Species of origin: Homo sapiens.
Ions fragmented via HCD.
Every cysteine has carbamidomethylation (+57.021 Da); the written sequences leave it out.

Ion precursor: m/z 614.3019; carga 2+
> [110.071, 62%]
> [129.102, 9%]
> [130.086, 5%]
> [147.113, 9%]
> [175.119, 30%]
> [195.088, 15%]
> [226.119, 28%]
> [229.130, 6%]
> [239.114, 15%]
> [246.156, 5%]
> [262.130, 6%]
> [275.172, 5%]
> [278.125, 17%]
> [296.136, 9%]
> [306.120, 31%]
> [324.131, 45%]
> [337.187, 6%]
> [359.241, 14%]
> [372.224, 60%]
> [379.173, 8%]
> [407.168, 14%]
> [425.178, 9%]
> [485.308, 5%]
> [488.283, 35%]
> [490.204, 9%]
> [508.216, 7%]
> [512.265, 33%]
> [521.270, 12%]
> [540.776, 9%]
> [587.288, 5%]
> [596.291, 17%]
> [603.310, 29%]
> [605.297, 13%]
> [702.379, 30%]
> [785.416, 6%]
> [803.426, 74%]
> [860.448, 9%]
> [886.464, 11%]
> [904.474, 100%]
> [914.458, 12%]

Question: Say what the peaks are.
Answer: 904.474 -> y8, 803.426 -> y7, 110.071 -> imm. H, 324.131 -> b3, 488.283 -> y4, 512.265 -> y9-H2O++, 306.120 -> b3-H2O, 175.119 -> y1, 702.379 -> y6, 603.310 -> y5, 195.088 -> int. GH, 239.114 -> int. HT, 407.168 -> b4-H2O, 359.241 -> y3, 605.297 -> precursor-H2O++, 521.270 -> y9++, 886.464 -> y8-H2O, 296.136 -> a3, 540.776 -> y10-H2O++, 425.178 -> b4, 508.216 -> b5-H2O, 229.130 -> y2-NH3, 785.416 -> y7-H2O, 246.156 -> y2

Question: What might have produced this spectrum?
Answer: Q(+0.98)GHTTVDELAR - 0.99

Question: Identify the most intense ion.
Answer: That's y8 at m/z 904.474, in other words the last 8 residues (TTVDELAR), charge 1+.

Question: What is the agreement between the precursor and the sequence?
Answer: The error is +0.1 ppm, given a calculated m/z of 614.3018.